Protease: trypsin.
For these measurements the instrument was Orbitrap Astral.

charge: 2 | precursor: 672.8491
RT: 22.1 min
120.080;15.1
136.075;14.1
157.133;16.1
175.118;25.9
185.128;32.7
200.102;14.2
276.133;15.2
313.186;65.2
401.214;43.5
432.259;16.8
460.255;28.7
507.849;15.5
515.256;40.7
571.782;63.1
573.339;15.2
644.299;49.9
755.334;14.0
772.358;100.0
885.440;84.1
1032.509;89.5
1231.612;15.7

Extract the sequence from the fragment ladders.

The neutral mass is 1343.684 Da for the 2+ precursor at m/z 672.8491.

y series (read from the C-terminus; start 19.018, water plus a proton):
y1 175.118: +156.100 = R
y3 401.214: +226.096 = a gap consistent with E + P
y4 515.256: +114.042 = N
y5 644.299: +129.043 = E
y6 772.358: +128.059 = Q
y7 885.440: +113.082 = L/I
y8 1032.509: +147.069 = F
y10 1231.612: +199.103 = a gap consistent with A + Q
Subtracting the last y ion from MH+: 113.08 = L/I

From the N-terminus, the b series, with one proton (1.007) as its origin:
b2 185.128: +184.121 = a gap consistent with A + L/I
b3 313.186: +128.058 = Q
b4 460.255: +147.069 = F
b5 573.339: +113.084 = L/I

b 185.128 plus y 1231.612 differs from the neutral mass plus two protons by 71.04 = A

So far the sequence reads LAQFLQEN<gap 226.096>R, with masses in place of the unread parts. Any L could be I.

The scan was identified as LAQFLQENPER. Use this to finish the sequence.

PE accounts for the 226.096 gap (calc. 226.095).
The whole peptide comes to 1343.683 Da, against 1343.684 measured.

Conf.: 0.99
Peak annotations: 120.080 [F immonium], 157.133 [a2], 175.118 [y1], 185.128 [b2], 200.102 [internal AQ], 276.133 [internal QF], 313.186 [b3], 401.214 [y3], 432.259 [a4], 460.255 [b4], 515.256 [y4], 571.782 [y9-H2O^2], 573.339 [b5], 644.299 [y5], 755.334 [y6-NH3], 772.358 [y6], 885.440 [y7], 1032.509 [y8], 1231.612 [y10]